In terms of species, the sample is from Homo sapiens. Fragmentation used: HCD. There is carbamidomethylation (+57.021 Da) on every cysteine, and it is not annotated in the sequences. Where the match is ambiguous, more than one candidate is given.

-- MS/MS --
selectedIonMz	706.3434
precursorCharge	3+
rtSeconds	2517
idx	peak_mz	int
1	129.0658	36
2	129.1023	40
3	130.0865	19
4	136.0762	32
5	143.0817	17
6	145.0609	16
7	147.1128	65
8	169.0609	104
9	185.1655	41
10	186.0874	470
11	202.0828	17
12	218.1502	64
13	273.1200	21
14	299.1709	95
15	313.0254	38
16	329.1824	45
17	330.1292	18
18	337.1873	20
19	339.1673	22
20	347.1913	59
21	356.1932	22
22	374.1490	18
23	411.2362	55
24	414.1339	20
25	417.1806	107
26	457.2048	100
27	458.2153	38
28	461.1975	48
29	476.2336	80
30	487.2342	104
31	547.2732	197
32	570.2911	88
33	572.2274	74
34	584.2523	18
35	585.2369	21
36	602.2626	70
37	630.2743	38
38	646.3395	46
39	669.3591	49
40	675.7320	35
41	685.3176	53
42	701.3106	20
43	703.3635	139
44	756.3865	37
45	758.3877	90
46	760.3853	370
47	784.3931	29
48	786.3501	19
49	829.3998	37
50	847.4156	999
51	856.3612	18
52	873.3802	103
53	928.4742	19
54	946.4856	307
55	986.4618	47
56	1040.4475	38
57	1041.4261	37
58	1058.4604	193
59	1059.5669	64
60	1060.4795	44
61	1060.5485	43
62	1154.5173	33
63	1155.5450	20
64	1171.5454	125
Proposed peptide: GQIGMDPSSGQLVSGGVAEEAK
Posterior probability: 99%
Elemental formula: C87H145N25O34S | Theoretical neutral mass: 2116.0106 Da | Precursor error: -1.1 ppm | Explained intensity: 84% | Backbone bonds with an ion: 18 of 21 | Source protein: 2-iminobutanoate/2-iminopropanoate deaminase (RIDA, P52758) | Taxon: Homo sapiens | Neutral mass: 2116.008 Da
Peak assignments:
y1 +K	147.1128
y2 +A	218.1502
y3 +E	347.1913
y4 +E	476.2336
y5 +A	547.2732
y6 +V	646.3395
y7 +G	703.3635
y8 +G	760.3853
y9 +S	847.4156
y10 +V	946.4856
y11 +L	1059.5669
y16^2+	758.3877
b2 +GQ	186.0874
b3 +I	299.1709
b4 +G	356.1932
b5 +M	487.2342
b6 +D	602.2626
b8 +PS	786.3501
b9 +S	873.3802
b11 +GQ	1058.4604
b12 +L	1171.5454
y1-H2O	129.1023
y1-NH3	130.0865
y3-H2O	329.1824
y9-H2O	829.3998
y10-H2O	928.4742
b2-NH3	169.0609
b4-NH3	339.1673
b6-H2O	584.2523
b6-NH3	585.2369
b9-NH3	856.3612
b11-H2O	1040.4475
b11-NH3	1041.4261
b12-NH3	1154.5173
internal SG	145.0609
internal SGG	202.0828
internal SGQ	273.1200
internal AEE	330.1292
internal IGMD	417.1806
internal PSSGQ	457.2048
internal PSSGQL	570.2911